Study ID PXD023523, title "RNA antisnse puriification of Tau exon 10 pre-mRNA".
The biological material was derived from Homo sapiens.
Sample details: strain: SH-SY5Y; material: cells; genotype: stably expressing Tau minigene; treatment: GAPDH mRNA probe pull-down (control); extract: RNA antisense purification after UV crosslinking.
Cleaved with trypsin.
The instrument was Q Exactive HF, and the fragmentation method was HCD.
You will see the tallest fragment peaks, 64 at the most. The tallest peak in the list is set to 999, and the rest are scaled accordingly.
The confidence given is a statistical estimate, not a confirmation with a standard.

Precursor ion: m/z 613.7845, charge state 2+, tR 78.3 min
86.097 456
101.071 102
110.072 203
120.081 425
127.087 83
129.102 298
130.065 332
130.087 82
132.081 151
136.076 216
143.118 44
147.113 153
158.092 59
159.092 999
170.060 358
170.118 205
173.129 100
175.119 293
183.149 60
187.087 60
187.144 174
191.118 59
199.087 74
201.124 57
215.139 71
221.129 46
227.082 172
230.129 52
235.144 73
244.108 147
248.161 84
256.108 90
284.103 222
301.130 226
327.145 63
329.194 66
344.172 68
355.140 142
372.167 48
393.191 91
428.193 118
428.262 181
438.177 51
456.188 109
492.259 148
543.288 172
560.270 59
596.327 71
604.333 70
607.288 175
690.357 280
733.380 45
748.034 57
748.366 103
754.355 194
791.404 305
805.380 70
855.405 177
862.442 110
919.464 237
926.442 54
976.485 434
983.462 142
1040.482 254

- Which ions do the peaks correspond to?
  120.081 imm. F; 158.092 y1-NH3; 159.092 imm. W; 175.119 y1; 244.108 b2; 301.130 b3; 329.194 y3-CH4SO; 344.172 a4; 372.167 b4; 393.191 y3; 428.262 y4-CH4SO; 492.259 y4; 543.288 y5-CH4SO; 607.288 y5; 690.357 y6-CH4SO; 754.355 y6; 791.404 y7-CH4SO; 855.405 y7; 862.442 y8-CH4SO; 919.464 y9-CH4SO; 926.442 y8; 976.485 y10-CH4SO; 983.462 y9; 1040.482 y10

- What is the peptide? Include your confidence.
  WGGATFDVAM(ox)R 99%

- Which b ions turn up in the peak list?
  b2, b3 and b4.

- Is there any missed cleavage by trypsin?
  None.

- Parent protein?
  Pyruvate carboxylase, mitochondrial (PC, P11498), residues 607 to 617.